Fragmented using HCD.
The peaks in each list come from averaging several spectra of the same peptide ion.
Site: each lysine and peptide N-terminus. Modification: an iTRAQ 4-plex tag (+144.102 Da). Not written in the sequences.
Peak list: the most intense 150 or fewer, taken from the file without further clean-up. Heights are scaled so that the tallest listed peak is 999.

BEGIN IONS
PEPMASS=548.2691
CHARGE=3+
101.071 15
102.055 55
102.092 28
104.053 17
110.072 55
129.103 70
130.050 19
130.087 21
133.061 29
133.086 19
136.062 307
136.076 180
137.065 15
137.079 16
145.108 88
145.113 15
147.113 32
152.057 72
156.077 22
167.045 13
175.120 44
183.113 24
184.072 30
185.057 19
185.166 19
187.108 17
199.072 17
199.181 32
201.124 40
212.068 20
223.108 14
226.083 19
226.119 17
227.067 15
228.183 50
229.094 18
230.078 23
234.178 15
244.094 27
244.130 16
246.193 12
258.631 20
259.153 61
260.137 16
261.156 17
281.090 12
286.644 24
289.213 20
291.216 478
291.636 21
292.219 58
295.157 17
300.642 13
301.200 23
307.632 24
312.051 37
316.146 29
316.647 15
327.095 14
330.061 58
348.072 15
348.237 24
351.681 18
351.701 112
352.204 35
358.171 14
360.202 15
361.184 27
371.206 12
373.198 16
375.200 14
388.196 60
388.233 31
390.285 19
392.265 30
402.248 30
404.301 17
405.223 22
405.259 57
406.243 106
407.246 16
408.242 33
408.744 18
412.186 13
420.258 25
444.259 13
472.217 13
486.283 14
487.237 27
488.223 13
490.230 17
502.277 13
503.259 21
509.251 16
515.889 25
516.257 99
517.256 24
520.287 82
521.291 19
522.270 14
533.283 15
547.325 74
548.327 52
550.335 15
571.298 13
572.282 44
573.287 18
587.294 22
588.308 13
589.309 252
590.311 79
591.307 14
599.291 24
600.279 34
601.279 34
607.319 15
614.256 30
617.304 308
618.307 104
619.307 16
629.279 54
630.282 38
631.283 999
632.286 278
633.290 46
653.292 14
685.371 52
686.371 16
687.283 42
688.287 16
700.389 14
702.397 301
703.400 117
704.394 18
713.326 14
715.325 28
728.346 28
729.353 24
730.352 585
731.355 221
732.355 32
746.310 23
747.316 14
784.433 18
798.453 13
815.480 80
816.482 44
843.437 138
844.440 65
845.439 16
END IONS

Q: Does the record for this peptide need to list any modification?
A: Yes, list phosphorylation on S8.

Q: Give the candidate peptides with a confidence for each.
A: NEQDVIIS[+79.9663]NDK
Confidence in the match: high

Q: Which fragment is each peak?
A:
ion	m/z
b4	631.283
b5	730.352
y1	291.216
y5-H3PO4	702.397
b4 13C	632.286
y4-H3PO4	589.309
b5 13C	731.355
b6	843.437
y5-H3PO4 13C	703.400
y5-H3PO4(2+)	351.701
y2	406.243
b3	516.257
whole tag	145.108
y3	520.287
y6-H3PO4	815.480
y4-H3PO4 13C	590.311
b6 13C	844.440
b1	259.153
b2	388.196
y1 13C	292.219
Imm-E	102.055
b4 13C2	633.290
y6-H3PO4 13C	816.482
y4	687.283
y5-H3PO4(2+) 13C	352.204
y6-H3PO4(2+)	408.242
b5 13C2	732.355
y2-H2O	388.233
b4-NH3	614.256
int QD	244.094
b3 13C	517.256
int ND	230.078
y3-NH3	503.259
y3 13C	521.291
y5-H3PO4 13C2	704.394
y6-H3PO4(2+) 13C	408.744
y4-H3PO4(2+)	295.157
b6 13C2	845.439
y2 13C	407.246
y4 13C	688.287
a2	360.202
Imm-Q	101.071
y4-H3PO4 13C2	591.307
b5-NH3	713.326
y3-H2O	502.277
int IS[+79.9663]	281.090

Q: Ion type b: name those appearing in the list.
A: b1, b2, b3, b4, b5 and b6.

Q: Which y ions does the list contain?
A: y1, y2, y3 and y4.

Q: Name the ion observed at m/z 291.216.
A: It is y1 at m/z 291.216: the last residue (K), charge 1+.